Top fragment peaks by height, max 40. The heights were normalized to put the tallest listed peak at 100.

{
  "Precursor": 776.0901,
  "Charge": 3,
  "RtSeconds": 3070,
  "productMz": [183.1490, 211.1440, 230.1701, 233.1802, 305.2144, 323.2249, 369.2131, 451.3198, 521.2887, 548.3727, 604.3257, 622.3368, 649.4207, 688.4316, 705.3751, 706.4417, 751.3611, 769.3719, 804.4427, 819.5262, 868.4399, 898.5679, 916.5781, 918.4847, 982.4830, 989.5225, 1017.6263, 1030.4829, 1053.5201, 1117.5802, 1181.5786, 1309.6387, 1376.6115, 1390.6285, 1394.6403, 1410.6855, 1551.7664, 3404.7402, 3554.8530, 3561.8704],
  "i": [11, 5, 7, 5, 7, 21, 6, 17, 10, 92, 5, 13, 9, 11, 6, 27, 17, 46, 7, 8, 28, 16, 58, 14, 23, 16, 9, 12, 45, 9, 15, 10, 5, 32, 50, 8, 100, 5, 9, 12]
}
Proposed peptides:
1) (+304.21)-SETM(+15.99)VNAQQTPLGTPK(+304.21), 99%
Molecular formula: C87[13C]14H170N22[15N]4O33S; Precursor mass error: -0.5 ppm; Backbone bonds with an ion: 14 of 15; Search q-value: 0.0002; From protein: Paralemmin-1 (Palm, Q920Q0); Protein positions: 132-147; Organism: Rattus norvegicus; Residues the ladder does not order: S1-E2
Interpreted peaks:
183.1490 → PL-CO internal
211.1440 → PL internal
305.2144 → whole tag
369.2131 → TPLG internal
451.3198 → y1
521.2887 → b2
548.3727 → y2
604.3257 → b3-H2O
622.3368 → b3
649.4207 → y3
688.4316 → y4-H2O
705.3751 → b4-CH4SO
706.4417 → y4
751.3611 → b4-H2O
769.3719 → b4
804.4427 → b5-CH4SO
819.5262 → y5
868.4399 → b5
898.5679 → y6-H2O
916.5781 → y6
918.4847 → b6-CH4SO
982.4830 → b6
989.5225 → b7-CH4SO
1017.6263 → y7
1053.5201 → b7
1117.5802 → b8-CH4SO
1181.5786 → b8
1309.6387 → b9
1410.6855 → b10

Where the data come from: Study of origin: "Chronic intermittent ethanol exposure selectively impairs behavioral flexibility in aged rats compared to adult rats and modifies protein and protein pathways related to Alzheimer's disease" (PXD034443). The origin of the sample is Rattus norvegicus. The sample: material: hippocampus; time: aged (70 weeks old at start); tmt mix: ethanol gavage and water gavage rats; fraction: 1. enzyme=trypsin. The instrument was Q Exactive HF.